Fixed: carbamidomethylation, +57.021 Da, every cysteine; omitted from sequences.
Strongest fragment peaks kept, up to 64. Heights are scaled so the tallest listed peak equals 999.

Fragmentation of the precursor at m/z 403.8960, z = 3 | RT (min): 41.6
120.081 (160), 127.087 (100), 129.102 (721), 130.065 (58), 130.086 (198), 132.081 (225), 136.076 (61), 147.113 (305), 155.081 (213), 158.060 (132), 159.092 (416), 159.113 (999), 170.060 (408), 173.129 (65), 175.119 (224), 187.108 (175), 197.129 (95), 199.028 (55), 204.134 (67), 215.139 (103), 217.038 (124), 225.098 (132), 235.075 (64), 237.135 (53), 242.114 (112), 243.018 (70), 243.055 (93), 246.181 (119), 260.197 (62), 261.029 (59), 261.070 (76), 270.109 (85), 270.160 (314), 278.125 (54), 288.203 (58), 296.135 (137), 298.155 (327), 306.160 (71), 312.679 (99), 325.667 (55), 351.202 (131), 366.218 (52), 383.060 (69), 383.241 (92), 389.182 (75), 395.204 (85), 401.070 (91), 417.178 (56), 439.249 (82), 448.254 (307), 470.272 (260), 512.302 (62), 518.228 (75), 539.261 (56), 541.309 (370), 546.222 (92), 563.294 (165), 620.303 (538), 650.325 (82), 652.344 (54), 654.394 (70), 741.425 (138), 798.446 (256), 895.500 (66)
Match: WKPGSLASHVK
Assignment confidence: high
Mods: none
Formula: C56H88N16O14
Explained intensity: 42%
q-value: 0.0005
Protein match: Cyclin-dependent kinase 1 (CDK1, P06493)
Residues: 244-254
Organism: Homo sapiens
Observed mass: 1208.666 Da
Fragment assignments: {"129.102": "y1-H2O", "130.086": "y1-NH3", "147.113": "y1", "159.092": "imm(W)", "242.114": "int(PGS)", "246.181": "y2", "278.125": "int(ASH-H2O)", "296.135": "int(ASH)", "298.155": "b2-NH3", "366.218": "y3-NH3", "383.241": "y3", "395.204": "b3-NH3", "439.249": "y9-H2O 2+", "448.254": "y9 2+", "470.272": "y4", "512.302": "y10 2+", "539.261": "b5-NH3", "541.309": "y5", "652.344": "b6-NH3", "654.394": "y6", "741.425": "y7", "798.446": "y8", "895.500": "y9"}

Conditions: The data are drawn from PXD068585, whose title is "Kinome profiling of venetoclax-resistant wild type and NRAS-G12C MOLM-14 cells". This one is from Homo sapiens. Sample details: strain: MOLM-14; material: cells; genotype: NRAS G12C; extract: multiplexed kinase inhibitor bead enrichment. The digesting enzyme was trypsin. Run on Q Exactive HF, fragmented with HCD.